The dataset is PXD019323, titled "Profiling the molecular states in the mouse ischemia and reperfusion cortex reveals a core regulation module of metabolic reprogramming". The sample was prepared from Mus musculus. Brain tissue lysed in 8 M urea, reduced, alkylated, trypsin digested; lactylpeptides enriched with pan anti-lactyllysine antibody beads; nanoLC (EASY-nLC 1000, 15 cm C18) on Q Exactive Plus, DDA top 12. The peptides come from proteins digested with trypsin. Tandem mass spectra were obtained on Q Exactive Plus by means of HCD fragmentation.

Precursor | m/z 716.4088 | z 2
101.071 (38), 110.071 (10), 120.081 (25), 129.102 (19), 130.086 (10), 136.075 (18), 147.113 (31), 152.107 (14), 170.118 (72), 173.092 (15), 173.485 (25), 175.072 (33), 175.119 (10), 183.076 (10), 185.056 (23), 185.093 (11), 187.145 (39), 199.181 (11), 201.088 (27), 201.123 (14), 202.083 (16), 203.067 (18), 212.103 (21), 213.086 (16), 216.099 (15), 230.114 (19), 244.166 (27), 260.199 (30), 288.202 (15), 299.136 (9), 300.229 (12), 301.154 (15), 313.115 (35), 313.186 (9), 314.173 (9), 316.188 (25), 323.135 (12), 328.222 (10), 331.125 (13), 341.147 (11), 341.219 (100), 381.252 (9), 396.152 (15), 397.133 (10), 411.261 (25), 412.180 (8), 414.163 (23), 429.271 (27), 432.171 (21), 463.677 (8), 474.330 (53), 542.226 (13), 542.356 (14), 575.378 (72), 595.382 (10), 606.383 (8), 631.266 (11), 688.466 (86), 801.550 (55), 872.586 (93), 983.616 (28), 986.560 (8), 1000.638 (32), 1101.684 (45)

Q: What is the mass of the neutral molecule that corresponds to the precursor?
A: Taking the proton mass 1.00728 off the m/z and then multiplying by 2 gives 1430.803 Da.

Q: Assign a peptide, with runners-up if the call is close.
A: DSQTQAILTK[+86.0368]LK, 0.90

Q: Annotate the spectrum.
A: 101.07 imm. Q | 129.10 y1-H2O | 130.09 y1-NH3 | 147.11 y1 | 175.07 a2 | 185.06 b2-H2O | 203.07 b2 | 212.10 internal QT-H2O | 216.10 internal SQ | 230.11 internal QT | 260.20 y2 | 300.23 internal K[+86.0368]L-CO | 301.15 internal TQA | 313.12 b3-H2O | 313.19 internal QAI | 316.19 internal TK[+86.0368] | 328.22 internal K[+86.0368]L | 331.13 b3 | 411.26 internal LTK[+86.0368]-H2O | 414.16 b4-H2O | 429.27 internal LTK[+86.0368] | 432.17 b4 | 474.33 y3 | 542.23 b5-H2O | 542.36 internal ILTK[+86.0368] | 575.38 y4 | 606.38 y10-H2O 2+ | 631.27 b6 | 688.47 y5 | 801.55 y6 | 872.59 y7 | 983.62 y8-NH3 | 1000.64 y8 | 1101.68 y9

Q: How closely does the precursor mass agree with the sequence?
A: Theoretical m/z = 716.4063, thus error = +3.5 ppm.

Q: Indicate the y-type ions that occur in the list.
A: y1, y2, y3, y4, y5, y6, y7, y8 and y9.